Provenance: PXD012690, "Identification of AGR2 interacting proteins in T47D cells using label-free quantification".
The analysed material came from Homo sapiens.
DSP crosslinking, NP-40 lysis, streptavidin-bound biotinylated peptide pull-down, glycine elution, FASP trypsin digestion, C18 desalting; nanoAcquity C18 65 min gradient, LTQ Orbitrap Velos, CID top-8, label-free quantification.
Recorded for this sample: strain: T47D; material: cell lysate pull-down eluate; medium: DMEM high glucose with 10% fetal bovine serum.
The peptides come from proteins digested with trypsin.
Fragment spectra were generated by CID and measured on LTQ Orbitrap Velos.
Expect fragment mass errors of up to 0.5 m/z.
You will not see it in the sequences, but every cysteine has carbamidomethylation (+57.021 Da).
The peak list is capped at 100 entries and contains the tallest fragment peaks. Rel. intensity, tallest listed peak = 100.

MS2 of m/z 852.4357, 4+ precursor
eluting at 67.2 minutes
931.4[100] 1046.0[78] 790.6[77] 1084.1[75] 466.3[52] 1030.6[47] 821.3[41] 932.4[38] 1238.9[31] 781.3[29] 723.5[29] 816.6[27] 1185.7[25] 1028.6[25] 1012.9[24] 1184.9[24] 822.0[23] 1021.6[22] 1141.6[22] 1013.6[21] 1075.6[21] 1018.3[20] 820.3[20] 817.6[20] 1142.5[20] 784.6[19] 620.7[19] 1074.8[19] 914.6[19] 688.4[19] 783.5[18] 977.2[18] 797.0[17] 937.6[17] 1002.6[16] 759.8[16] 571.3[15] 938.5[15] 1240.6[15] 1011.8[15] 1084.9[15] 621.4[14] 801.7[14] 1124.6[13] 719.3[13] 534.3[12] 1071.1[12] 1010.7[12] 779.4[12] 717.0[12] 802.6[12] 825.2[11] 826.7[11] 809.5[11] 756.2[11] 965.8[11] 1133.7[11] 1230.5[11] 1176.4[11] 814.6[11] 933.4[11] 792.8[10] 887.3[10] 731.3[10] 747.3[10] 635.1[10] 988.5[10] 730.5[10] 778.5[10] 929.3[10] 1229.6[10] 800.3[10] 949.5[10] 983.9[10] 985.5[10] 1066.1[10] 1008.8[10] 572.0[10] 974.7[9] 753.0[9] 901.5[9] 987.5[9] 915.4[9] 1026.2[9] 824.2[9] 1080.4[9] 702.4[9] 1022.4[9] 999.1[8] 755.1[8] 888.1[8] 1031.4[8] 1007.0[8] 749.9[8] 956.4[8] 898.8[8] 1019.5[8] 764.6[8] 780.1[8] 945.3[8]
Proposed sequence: ALCATRQ[Deamidated]EPLLIGSTKSNM[Oxidation]GHPEPASGLAALAK
Estimated confidence: 0.55
Alternative assignments: anything else - 0.45
Ion assignments: 466.3 -> b8^2; 730.5 -> y8; 790.6 -> y16^2; 801.7 -> y9; 914.6 -> b17^2 or b8-NH3; 931.4 -> b8; 932.4 -> b8 13C; 1028.6 -> b9; 1141.6 -> b10; 1142.5 -> b10 13C; 1238.9 -> y25^2